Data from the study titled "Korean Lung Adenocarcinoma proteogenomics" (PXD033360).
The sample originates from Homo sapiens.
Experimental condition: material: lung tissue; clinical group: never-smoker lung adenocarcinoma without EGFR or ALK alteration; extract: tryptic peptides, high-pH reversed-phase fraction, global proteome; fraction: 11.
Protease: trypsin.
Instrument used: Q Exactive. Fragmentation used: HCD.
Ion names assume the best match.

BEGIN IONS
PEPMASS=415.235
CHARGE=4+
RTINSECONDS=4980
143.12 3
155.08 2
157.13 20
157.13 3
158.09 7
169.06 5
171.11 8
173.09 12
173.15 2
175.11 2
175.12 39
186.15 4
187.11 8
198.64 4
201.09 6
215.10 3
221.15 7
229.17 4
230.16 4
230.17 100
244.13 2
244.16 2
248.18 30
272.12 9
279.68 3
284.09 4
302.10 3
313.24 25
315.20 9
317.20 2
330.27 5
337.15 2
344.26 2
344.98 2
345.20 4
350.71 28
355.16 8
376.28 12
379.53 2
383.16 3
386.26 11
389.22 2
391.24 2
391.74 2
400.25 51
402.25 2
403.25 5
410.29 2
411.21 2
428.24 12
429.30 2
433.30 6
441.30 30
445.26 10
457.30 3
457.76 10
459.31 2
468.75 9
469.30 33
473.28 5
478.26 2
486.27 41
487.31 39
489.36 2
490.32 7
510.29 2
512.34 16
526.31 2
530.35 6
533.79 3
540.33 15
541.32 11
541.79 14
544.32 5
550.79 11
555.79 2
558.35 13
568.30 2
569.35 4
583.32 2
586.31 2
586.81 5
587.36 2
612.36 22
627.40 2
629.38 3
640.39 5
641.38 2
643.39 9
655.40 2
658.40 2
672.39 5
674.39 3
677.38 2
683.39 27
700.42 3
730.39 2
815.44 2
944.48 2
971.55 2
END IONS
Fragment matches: 175.12 [y(1) +R]; 445.26 [y(3) +NR]; 629.38 [y(5) +AL]; 315.20 [y(5)(2+)]; 700.42 [y(6) +A]; 350.71 [y(6)(2+)]; 400.25 [y(7)(2+) +V]; 457.76 [y(8)(2+) +D]; 486.27 [y(9)(2+) +G]; 586.31 [y(11)(2+) +AE]; 510.29 [y(12)(3+) +K(tmt)]; 487.31 [b(2) +EK(tmt)]; 244.16 [b(2)(2+)]; 558.35 [b(3) +A]; 279.68 [b(3)(2+)]; 550.79 [b(9)(2+)]; 158.09 [y(1)-NH3]; 428.24 [y(3)-NH3]; 612.36 [y(5)-NH3]; 683.39 [y(6)-NH3]; 391.74 [y(7)-NH3(2+)]; 469.30 [b(2)-H2O]; 540.33 [b(3)-H2O]; 541.32 [b(3)-NH3]; 541.79 [b(9)-H2O(2+)]; 459.31 [a(2)]; 530.35 [a(3)]; 143.12 [int VA-CO]; 171.11 [int VA]; 173.09 [int AE-CO]; 187.11 [int DV-CO]; 201.09 [int AE]; 215.10 [int DV]; 272.12 [int GDV]; 284.09 [int EGD-H2O]; 302.10 [int EGD]; 429.30 [int K(tmt)A]; 230.17 [tag ion]
Candidates:
#1 EK(tmt)AEGDVAALNRR | secure, 99%
Modifications: a TMT 6/10/11-plex tag on K2
Molecular formula: C66[13C]4H121N22[15N]O23
Matched intensity: 64%
Bond coverage: 11 of 12
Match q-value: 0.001
From protein: Tropomyosin alpha-4 chain (TPM4, P67936)
Species: Homo sapiens
Residues whose order the peaks leave open: N11-R12